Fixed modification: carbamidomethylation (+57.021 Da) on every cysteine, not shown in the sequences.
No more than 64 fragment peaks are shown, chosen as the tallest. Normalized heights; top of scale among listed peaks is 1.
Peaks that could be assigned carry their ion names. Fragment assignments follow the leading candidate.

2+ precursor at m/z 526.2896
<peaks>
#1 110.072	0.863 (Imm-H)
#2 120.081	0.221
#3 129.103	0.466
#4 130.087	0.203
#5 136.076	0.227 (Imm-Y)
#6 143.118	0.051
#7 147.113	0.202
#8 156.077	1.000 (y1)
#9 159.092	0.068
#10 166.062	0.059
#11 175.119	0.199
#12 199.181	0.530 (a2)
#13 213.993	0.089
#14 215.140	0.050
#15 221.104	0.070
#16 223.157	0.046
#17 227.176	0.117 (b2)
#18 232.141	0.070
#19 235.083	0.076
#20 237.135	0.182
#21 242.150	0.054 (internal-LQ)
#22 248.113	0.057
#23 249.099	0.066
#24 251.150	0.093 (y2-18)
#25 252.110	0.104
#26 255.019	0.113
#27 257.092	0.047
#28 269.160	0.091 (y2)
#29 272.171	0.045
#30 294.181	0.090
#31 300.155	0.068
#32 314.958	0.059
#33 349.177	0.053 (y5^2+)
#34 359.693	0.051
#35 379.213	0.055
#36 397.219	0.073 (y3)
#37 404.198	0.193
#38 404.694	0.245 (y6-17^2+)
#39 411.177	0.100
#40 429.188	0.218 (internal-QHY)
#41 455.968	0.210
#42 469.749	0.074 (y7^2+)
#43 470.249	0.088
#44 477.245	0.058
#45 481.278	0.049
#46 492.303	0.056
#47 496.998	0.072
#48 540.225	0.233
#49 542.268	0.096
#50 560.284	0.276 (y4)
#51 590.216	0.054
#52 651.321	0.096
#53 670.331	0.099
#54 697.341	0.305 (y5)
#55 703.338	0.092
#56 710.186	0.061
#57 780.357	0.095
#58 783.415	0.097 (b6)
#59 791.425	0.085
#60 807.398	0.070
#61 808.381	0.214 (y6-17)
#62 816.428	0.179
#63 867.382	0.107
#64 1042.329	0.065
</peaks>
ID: LLQHYQLH 0.99
Mods: none; Theoretical neutral mass: 1050.5611 Da; Precursor error: +3.4 ppm; Cleavages seen: 7 of 7; Source protein: POC1 centriolar protein homolog A (POC1A, Q8NBT0); Observed mass: 1050.565 Da; Order taken from the database: none

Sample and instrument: Species: Homo sapiens. The experiment used HCD for fragmentation.